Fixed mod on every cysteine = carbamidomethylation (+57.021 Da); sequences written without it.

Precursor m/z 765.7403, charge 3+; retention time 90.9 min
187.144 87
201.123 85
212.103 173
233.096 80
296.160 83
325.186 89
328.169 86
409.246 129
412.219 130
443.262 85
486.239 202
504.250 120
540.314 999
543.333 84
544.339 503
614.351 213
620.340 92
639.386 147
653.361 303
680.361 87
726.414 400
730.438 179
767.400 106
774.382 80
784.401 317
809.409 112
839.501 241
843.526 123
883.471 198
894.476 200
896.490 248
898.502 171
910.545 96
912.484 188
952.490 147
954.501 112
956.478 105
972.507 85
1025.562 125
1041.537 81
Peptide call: MTLGTPPTLPNFN[Deamidated]ALSVPPAGAK
Conf.: high, 85%
Mods: deamidation on N13 | Molecular formula: C104H167N25O31S | Calculated monoisotopic mass: 2294.1981 Da | Precursor error: +0.4 ppm | Matched intensity: 55% | Protein: SCY1-like protein 2 (SCYL2, Q6P3W7) | Location: 806-828 | Protein's organism: Homo sapiens | Observed mass: 2294.199 Da | Order not shown by the fragments: M1-T2, L3-T5, P6-L9, P10-F12, P19-K23
Assignments: [(201.12, "y2-NH3"), (212.10, "internal-PN"), (233.10, "b2"), (296.16, "internal-TPP"), (325.19, "internal-LPN"), (328.17, "b3-H2O"), (409.25, "internal-PPTL"), (443.26, "y5"), (486.24, "b5-H2O"), (504.25, "b5"), (540.31, "y6"), (620.34, "internal-PPTLPN"), (639.39, "y7"), (726.41, "y8"), (839.50, "y9"), (894.48, "b9-H2O"), (896.49, "y18 2+"), (910.55, "y10"), (912.48, "b9"), (1025.56, "y11")]

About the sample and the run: Source species: Homo sapiens. Conditions of this sample: strain: A549; material: cells; treatment: TNF-alpha; extract: FLAG-TNF receptor complex pull-down, in-gel digestion; method: SILAC labelling; fraction: 3. The digestion used trypsin. The peptide ions were fragmented by HCD.